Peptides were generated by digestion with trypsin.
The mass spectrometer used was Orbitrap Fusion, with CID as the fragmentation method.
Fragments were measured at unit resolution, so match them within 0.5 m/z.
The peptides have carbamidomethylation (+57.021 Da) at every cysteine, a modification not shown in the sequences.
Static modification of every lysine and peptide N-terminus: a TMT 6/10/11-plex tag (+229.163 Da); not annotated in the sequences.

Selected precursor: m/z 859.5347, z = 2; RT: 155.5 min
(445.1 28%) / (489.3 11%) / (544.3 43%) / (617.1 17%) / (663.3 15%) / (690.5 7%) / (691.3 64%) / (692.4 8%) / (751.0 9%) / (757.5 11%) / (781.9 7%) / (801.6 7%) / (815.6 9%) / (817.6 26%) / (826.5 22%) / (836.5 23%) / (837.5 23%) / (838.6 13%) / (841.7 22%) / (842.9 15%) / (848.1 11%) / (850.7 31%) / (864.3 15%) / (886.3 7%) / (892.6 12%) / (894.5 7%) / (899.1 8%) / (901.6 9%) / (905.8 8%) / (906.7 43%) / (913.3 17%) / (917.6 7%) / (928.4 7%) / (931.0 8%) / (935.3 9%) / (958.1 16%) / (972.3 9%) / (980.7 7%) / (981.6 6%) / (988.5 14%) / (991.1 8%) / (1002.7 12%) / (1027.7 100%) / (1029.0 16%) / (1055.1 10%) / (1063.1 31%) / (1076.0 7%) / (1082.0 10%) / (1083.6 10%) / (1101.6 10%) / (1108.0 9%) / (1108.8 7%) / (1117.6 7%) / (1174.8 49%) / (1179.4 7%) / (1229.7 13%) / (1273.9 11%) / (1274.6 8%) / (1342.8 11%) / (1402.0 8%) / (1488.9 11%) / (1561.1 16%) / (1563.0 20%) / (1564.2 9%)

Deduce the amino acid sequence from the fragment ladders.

The precursor at m/z 859.5347 with charge 2+ has a neutral mass of 1717.055 Da.

y series (read from the C-terminus; start 19.018, water plus a proton):
y2 489.3: +470.3 = a gap that fits K(+229.16) + L/I (order open)
y(n) 817.6: +328.3 = a gap, not read here
y(n) 1027.7: +210.1 = a gap that fits L/I + P (order open)
y(n) 1174.8: +147.1 = F
y(n) 1273.9: +99.1 = V
y(n) 1402.0: +128.1 = Q
Last y -> MH+ (whole peptide): 316.1 = S with the terminal +229.16

b series, N-terminal end first, starting from the mass of a proton (1.007):
b2 445.1: +444.1 = a gap that fits N + T, or Q + S, after taking off the terminal +229.16 (order open)
b3 544.3: +99.2 = V
b4 691.3: +147.0 = F
b6 901.6: +210.3 = a gap that fits L/I + P (order open)
b7 988.5: +86.9 = S
b8 1101.6: +113.1 = L/I
b9 1229.7: +128.1 = Q
b10 1342.8: +113.1 = L/I
Whole peptide (MH+, less water) minus the last b ion: 357.3 = K(+229.16)

So far the sequence reads SQVF[210.3 Da]SLQLK, with masses in place of the unread parts. Leu and Ile weigh the same, so both are written L.

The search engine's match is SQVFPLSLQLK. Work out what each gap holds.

210.3: PL, 210.137 by calculation
Its calculated mass is 1717.054 Da, and the precursor gives 1717.055.

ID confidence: very high, 99%
Assignments:
ion	m/z
b2+	445.1
y2+	489.3
b3+	544.3
a4+	663.3
b4+	691.3
b4+ isotope	692.4
y5+	817.6
parent-H2O++	850.7
b6+	901.6
b7+	988.5
y7+	1027.7
b8-H2O+	1083.6
b8+	1101.6
y8+	1174.8
b9+	1229.7
y9+	1273.9
b10+	1342.8
y10+	1402.0